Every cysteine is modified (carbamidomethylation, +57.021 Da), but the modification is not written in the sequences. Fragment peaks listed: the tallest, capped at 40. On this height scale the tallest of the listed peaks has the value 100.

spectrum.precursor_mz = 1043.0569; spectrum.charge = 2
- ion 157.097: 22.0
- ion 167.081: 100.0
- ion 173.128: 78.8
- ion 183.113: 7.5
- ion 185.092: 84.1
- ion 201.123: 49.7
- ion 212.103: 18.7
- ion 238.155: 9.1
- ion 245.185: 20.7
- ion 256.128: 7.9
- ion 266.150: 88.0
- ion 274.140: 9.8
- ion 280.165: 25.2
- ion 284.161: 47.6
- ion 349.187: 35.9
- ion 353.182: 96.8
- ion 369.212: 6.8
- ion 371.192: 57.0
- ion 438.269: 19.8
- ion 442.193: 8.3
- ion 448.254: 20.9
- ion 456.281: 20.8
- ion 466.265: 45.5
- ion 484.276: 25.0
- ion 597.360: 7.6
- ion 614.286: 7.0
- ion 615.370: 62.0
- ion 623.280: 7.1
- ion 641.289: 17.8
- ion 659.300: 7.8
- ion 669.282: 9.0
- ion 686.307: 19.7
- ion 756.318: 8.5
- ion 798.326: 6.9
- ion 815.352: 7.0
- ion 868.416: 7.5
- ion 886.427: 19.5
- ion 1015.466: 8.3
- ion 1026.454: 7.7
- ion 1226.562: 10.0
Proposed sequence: TVDGSQANLEQTLLPSVSLL
Estimated confidence: fairly high
Mass error: -0.4 ppm | Share of listed intensity explained: 60% | Bond coverage: 6 of 19 | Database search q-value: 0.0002 | Protein's organism: Saccharomyces cerevisiae | Observed mass: 2084.099 Da
Peak annotations: 353.18 is internal LEQ-H2O, 266.15 is internal PSV-H2O, 173.13 is a2, 615.37 is y6, 371.19 is internal LEQ, 201.12 is b2, 284.16 is internal PSV, 484.28 is internal PSVSL, 456.28 is internal QTLL, 245.19 is y2, 886.43 is b9, 641.29 is b7-H2O, 1226.56 is b12-H2O, 274.14 is internal SVS, 756.32 is b8-NH3, 442.19 is b5-H2O, 1015.47 is b10, 256.13 is internal SVS-H2O, 659.30 is b7, 597.36 is y6-H2O, 868.42 is b9-H2O, 183.11 is b2-H2O

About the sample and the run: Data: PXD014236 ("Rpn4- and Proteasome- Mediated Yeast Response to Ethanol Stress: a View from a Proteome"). Taxonomy: Saccharomyces cerevisiae. Experimental condition: medium: YPD. Enzymatic digestion was performed using trypsin. Data acquired on Q Exactive HF.